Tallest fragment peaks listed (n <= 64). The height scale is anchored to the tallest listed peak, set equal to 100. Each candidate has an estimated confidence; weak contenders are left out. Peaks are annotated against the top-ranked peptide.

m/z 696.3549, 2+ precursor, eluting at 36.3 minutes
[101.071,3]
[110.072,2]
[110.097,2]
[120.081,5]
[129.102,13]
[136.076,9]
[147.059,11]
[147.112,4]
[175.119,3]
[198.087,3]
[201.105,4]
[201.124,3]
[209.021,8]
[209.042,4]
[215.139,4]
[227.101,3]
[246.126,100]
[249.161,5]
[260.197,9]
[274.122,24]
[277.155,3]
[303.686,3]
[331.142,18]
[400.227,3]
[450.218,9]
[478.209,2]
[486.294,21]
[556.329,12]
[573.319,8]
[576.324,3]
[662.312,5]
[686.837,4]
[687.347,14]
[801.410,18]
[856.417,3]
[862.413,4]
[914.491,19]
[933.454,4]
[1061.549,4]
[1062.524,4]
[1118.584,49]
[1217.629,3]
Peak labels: 120.081 imm F; 129.102 y1-H2O; 147.059 a1; 147.112 y1; 227.101 internal PE; 246.126 a2; 260.197 y2; 274.122 b2; 331.142 b3; 450.218 a4; 478.209 b4; 486.294 y4; 573.319 y5; 687.347 parent-H2O^2; 801.410 y7; 914.491 y8; 1061.549 y9; 1118.584 y10; 1217.629 y11
Interpretation: [+43.0058]-MVGFINNSPELK
Assignment confidence: 80%
Lower-ranked matches: n/a

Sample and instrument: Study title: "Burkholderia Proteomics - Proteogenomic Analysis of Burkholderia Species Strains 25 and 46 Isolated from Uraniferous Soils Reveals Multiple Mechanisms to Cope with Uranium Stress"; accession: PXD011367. Sample organism: Burkholderia sp. H5.7(2011). Sample conditions: strain: SRS-46; genome: SAMN08567954; material: cells; treatment: uranyl nitrate; dose: 1000 µM uranium; time: 1 day; medium: 4 M medium with 0.04% yeast extract. The protease used was trypsin. The data come from Q Exactive.